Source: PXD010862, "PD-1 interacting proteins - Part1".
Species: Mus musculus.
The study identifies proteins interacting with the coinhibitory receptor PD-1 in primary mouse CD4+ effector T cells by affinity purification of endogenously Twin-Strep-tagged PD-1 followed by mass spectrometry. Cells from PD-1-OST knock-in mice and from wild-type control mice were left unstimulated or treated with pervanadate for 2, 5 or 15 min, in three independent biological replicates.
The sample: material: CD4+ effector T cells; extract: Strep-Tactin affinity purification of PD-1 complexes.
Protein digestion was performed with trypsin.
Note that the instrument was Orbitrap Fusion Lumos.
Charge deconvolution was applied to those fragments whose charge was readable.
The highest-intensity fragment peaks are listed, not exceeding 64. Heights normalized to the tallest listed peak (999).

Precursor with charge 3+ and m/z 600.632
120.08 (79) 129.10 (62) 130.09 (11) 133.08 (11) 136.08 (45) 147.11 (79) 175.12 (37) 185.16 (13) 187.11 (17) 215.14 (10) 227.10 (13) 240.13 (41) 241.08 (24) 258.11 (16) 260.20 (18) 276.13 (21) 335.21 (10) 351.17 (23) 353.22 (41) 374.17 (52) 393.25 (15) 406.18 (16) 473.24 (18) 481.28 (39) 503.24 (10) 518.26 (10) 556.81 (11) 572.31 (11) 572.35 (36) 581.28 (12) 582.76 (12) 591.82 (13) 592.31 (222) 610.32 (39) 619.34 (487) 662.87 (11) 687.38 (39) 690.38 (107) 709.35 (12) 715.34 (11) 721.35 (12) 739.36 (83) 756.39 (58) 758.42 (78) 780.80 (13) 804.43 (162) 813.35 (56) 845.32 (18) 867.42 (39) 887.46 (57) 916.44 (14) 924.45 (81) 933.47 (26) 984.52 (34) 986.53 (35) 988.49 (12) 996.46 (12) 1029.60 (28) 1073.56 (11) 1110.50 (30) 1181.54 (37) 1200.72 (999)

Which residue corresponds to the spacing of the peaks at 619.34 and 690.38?
For a gap of 71.04, the match is alanine (A), with residue mass 71.04.

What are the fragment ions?
147.11 y1 | 393.25 y3 | 619.34 y5 | 690.38 y6 | 804.43 y7 | 933.47 y8 | 240.13 b2 | 353.22 b3 | 481.28 b4 | 610.32 b5 | 739.36 b6 | 867.42 b7 | 996.46 b8 | 1110.50 b9 | 1181.54 b10 | 129.10 y1-H2O | 130.09 y1-NH3 | 916.44 y8-NH3 | 715.34 y12-H2O 2+ | 335.21 b3-H2O | 592.31 b5-H2O | 721.35 b6-H2O | 582.76 b10-NH3 2+ | 227.10 PE internal | 258.11 QE internal | 374.17 PEF internal | 473.24 PEFV internal | 120.08 immonium F

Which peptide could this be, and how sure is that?
[Gln->pyro-Glu]-QKLQEEQENAPEFVK
Certainty: near certain
Other possibilities: none

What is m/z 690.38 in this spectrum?
m/z: 690.38 | Ion: y6 | Description: the last 6 residues (APEFVK), charge 1+